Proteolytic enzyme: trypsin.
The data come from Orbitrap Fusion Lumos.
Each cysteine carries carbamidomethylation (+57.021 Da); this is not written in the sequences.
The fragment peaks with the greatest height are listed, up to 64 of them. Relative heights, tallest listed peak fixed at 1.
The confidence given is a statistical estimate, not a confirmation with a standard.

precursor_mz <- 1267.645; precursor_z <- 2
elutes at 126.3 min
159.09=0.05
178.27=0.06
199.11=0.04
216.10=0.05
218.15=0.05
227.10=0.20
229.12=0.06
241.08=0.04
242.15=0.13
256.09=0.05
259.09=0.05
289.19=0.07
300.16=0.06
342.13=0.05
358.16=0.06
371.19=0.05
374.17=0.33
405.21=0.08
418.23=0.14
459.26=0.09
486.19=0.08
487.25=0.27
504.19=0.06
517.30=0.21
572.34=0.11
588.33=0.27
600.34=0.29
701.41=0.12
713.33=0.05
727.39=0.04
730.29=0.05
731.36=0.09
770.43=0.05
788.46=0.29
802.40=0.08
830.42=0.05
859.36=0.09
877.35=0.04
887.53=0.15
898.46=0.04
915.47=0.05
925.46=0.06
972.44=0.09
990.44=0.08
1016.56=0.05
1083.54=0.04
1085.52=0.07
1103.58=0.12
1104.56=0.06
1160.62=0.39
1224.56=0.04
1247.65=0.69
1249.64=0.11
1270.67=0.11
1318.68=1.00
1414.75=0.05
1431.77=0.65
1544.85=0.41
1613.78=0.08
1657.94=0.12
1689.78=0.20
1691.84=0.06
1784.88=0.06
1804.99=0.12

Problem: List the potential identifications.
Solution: {"GSEETPEFLLLASGSEVSLAVEAAK": 0.99}

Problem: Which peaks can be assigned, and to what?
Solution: 199.11 is internal TP, 216.10 is internal ASG, 218.15 is y_2+, 227.10 is internal PE, 229.12 is internal EV, 241.08 is internal EE-H2O, 256.09 is b_3-H2O+, 259.09 is internal EE, 289.19 is y_3+, 300.16 is internal AVE, 371.19 is internal AVEA, 374.17 is internal PEF, 418.23 is y_4+, 486.19 is b_5-H2O+, 487.25 is internal PEFL, 504.19 is b_5+, 517.30 is y_5+, 588.33 is y_6+, 600.34 is internal PEFLL, 701.41 is y_7+, 730.29 is b_7+, 788.46 is y_8+, 877.35 is b_8+, 887.53 is y_9+, 972.44 is b_9-H2O+, 990.44 is b_9+, 1016.56 is y_10+, 1085.52 is b_10-H2O+, 1160.62 is y_12+, 1247.65 is y_13+, 1318.68 is y_14+, 1414.75 is y_15-NH3+, 1431.77 is y_15+, 1544.85 is y_16+, 1657.94 is y_17+, 1804.99 is y_18+